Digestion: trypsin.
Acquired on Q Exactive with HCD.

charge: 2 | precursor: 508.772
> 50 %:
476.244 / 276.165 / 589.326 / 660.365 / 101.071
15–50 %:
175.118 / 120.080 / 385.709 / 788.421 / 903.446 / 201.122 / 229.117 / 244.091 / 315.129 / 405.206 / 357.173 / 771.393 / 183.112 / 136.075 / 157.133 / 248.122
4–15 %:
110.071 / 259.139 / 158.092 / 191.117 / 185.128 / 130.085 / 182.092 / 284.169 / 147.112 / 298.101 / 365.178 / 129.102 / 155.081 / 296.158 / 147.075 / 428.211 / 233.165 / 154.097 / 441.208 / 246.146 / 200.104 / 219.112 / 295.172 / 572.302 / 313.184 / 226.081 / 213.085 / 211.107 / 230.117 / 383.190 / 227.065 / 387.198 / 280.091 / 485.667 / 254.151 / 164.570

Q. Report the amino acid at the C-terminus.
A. Arginine, i.e. R.

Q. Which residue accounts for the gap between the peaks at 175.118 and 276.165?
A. Gap of 101.047 observed, consistent with residue mass 101.048 for threonine (T).

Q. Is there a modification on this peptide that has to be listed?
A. None.

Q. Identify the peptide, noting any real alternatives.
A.
  LDQALAETR | very high

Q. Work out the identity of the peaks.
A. Imm-Q (101.071), int(AL-CO) (157.133), y1-NH3 (158.092), y1 (175.118), int(AL) (185.128), int(QA) (200.104), a2 (201.122), b2-H2O (211.107), b2 (229.117), int(DQ) (244.091), y2-NH3 (259.139), y2 (276.165), int(QAL) (313.184), int(DQA) (315.129), b3 (357.173), y7-H2O++ (385.709), y3-H2O (387.198), y3 (405.206), b4 (428.211), y4 (476.244), y5-NH3 (572.302), y5 (589.326), y6 (660.365), y7-NH3 (771.393), y7 (788.421), y8 (903.446)

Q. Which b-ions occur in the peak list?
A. b2, b3 and b4.